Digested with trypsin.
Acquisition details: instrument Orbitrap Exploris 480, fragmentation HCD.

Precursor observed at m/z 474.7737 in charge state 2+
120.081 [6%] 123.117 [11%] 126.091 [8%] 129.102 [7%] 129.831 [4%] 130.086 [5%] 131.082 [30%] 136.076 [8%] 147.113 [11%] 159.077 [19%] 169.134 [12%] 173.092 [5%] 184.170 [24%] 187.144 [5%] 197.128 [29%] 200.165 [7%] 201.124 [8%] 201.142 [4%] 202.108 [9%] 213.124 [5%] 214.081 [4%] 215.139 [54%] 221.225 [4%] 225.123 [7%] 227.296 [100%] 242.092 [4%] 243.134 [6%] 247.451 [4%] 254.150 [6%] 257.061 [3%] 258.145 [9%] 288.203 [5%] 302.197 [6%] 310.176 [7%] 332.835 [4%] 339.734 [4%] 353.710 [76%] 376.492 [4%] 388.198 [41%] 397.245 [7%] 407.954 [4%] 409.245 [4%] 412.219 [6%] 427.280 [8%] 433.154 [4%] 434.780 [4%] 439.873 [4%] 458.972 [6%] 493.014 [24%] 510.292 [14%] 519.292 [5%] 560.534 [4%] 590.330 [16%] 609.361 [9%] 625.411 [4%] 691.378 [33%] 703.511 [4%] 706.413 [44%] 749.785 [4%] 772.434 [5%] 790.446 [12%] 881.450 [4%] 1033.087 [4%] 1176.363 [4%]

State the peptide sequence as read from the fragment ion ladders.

Precursor m/z = 474.7737, charge = 2+, neutral mass = 947.533 Da.

Starting from water plus a proton (19.018), the y series reads from the C-terminus:
y1 147.113: +128.095 = K
y2 310.176: +163.063 = Y
y3 409.245: +99.069 = V
y4 510.292: +101.047 = T
y5 609.361: +99.069 = V
y6 706.413: +97.052 = P
Difference between MH+ and the last y ion: 242.13 = perhaps E + L/I, or K + N (order unknown)

Partial sequence: [gap 242.13]PVTVYK.

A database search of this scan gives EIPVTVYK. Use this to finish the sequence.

Gap 242.13 -> EI (242.127)
Peptide mass: 947.533 Da (calculated).

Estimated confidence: 0.99
Peak identities:
  129.10 y1-H2O+
  130.09 y1-NH3+
  136.08 Y immonium
  147.11 y1+
  215.14 a2+
  225.12 b2-H2O+
  243.13 b2+
  310.18 y2+
  353.71 y6++
  397.25 int(PVTV)
  409.25 y3+
  510.29 y4+
  609.36 y5+
  706.41 y6+